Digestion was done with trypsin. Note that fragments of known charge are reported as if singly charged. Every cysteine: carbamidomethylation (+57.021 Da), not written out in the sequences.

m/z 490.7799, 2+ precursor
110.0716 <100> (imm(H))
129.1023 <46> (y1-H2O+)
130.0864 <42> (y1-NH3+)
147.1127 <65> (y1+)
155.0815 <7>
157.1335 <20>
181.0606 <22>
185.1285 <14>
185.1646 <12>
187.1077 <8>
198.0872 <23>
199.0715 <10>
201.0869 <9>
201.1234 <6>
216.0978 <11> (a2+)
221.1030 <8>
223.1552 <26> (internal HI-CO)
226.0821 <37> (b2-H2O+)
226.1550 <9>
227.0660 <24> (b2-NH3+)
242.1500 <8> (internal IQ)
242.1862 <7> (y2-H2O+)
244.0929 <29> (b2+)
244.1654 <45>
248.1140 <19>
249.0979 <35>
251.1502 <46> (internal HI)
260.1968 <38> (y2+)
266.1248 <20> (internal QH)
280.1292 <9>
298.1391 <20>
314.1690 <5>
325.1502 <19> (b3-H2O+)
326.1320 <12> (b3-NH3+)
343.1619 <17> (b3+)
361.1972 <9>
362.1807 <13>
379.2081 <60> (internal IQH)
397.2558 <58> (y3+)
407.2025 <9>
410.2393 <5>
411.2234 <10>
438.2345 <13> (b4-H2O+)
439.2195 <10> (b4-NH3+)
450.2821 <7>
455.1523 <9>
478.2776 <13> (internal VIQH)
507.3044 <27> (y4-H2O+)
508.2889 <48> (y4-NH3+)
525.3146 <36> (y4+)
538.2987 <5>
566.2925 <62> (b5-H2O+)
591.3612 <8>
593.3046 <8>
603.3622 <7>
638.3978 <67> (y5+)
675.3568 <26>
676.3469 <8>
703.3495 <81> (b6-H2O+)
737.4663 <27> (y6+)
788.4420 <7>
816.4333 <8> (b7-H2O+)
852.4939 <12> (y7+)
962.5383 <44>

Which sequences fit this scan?
QDVIQHIK - 0.99

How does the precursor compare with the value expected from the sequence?
Error +0.2 ppm vs. calculated m/z 490.7798.

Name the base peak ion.
m/z 110.0716 is identified as imm(H), representing the immonium ion of histidine.

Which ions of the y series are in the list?
y1, y2, y3, y4, y5, y6 and y7.